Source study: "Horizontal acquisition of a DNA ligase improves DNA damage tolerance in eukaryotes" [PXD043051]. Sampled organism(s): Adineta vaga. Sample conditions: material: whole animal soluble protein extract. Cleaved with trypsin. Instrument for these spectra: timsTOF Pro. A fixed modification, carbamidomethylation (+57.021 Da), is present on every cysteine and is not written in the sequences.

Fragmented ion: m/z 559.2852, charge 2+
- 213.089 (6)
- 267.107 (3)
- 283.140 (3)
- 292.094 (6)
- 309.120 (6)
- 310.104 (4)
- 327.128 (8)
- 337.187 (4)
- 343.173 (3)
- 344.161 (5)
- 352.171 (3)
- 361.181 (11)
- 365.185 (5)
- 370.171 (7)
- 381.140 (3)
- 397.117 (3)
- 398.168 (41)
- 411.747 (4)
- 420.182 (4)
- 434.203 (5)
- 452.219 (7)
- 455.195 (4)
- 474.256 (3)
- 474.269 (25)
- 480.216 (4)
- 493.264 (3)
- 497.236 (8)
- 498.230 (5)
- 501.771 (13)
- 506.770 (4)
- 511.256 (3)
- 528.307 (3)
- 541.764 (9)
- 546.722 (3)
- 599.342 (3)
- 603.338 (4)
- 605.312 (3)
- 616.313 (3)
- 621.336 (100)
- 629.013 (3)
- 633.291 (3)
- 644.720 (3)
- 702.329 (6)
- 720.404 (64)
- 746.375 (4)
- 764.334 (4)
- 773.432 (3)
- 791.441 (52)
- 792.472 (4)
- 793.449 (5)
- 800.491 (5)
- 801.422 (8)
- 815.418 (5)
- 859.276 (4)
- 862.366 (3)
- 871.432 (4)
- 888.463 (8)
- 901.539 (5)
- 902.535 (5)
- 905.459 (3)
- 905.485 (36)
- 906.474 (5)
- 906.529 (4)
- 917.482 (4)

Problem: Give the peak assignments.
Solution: 621.336 -> y5, 720.404 -> y6, 791.441 -> y7, 398.168 -> b4, 905.485 -> y8, 474.269 -> y4, 501.771 -> y9^2, 361.181 -> y3, 497.236 -> b5, 327.128 -> b3, 888.463 -> y8-NH3, 370.171 -> a4, 213.089 -> b2, 309.120 -> b3-H2O, 344.161 -> y3-NH3, 310.104 -> b3-NH3, 283.140 -> internal PNA, 381.140 -> b4-NH3, 493.264 -> y9-NH3^2, 343.173 -> y3-H2O, 773.432 -> y7-H2O

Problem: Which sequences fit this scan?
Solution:
1) DPNAVFLGER, high, 99%

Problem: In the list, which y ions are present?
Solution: y3, y4, y5, y6, y7, y8 and y9.

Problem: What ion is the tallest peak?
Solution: The m/z 621.336 peak is y5, meaning the last 5 residues (FLGER), charge 1+.

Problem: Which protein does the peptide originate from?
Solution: Ankyrin repeat protein (XAT740_LOCUS28648, A0A815DEH9, Adineta ricciae), residues 163 to 172; number of other genes with the same peptide: 3.

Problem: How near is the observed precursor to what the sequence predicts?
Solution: Expected m/z 559.2855; deviation -0.5 ppm.